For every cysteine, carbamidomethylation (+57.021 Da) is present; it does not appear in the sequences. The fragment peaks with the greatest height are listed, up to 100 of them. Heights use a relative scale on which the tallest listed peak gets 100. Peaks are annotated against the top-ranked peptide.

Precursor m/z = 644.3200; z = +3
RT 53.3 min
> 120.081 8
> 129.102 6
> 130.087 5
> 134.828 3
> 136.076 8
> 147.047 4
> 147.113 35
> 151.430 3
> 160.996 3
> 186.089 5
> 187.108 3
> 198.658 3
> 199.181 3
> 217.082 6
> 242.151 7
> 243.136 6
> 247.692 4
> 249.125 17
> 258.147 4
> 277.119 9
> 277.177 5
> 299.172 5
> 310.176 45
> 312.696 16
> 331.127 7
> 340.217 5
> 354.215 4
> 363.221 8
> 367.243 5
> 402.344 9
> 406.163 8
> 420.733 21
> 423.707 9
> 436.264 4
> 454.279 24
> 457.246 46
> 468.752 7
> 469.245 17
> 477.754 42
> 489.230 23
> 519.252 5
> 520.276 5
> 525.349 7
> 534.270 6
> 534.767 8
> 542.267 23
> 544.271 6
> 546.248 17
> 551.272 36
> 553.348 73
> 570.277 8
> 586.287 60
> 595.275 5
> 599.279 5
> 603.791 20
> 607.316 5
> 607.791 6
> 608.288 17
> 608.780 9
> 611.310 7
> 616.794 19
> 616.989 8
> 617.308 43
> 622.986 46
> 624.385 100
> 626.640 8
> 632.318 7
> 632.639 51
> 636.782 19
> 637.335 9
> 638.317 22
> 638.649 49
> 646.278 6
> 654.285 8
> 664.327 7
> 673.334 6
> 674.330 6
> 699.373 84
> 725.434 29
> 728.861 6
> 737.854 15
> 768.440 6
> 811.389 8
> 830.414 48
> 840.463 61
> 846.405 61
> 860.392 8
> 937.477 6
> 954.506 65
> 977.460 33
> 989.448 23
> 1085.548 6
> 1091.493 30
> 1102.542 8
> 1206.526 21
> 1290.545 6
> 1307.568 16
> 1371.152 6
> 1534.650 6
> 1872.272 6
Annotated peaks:
imm F 120.08
y1-H2O 129.10
y1-NH3 130.09
imm Y 136.08
y1 147.11
SV internal 187.11
TD internal 217.08
LE internal 243.14
EF-CO internal 249.13
SVA internal 258.15
EF internal 277.12
b5(2+) 277.18
y2 310.18
b6(2+) 312.70
TDN internal 331.13
b7-H2O(2+) 354.22
b7(2+) 363.22
b3 367.24
b8(2+) 420.73
b4-H2O 436.26
b4 454.28
y3 457.25
b9-H2O(2+) 468.75
b9-NH3(2+) 469.25
b9(2+) 477.75
y7(2+) 489.23
a5 525.35
b10-H2O(2+) 542.27
y8(2+) 546.25
b10(2+) 551.27
b5 553.35
y4 586.29
b11-H2O(2+) 607.79
b11-NH3(2+) 608.29
b11(2+) 616.79
p-CH4SO(3+) 622.99
b6 624.39
p-H2O(3+) 638.32
p-NH3(3+) 638.65
y10(2+) 654.29
b12-H2O(2+) 664.33
b12(2+) 673.33
y5 699.37
b7 725.43
b13(2+) 737.85
b14(2+) 811.39
y6 830.41
b8 840.46
b9-NH3 937.48
b9 954.51
y7 977.46
y8 1091.49
y9 1206.53
y10-NH3 1290.55
y10 1307.57
Proposed peptides: {"RPLSVATDNM(ox)MLEFYK": "60%", "RPLSVATDNMM(ox)LEFYK": "40%"}
Source protein: Rho GTPase-activating protein 44 (ARHGAP44, Q17R89)
Species: Homo sapiens
Observed mass: 1929.938 Da

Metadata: Taxon: Homo sapiens. Protease for the digest: trypsin. These are HCD spectra.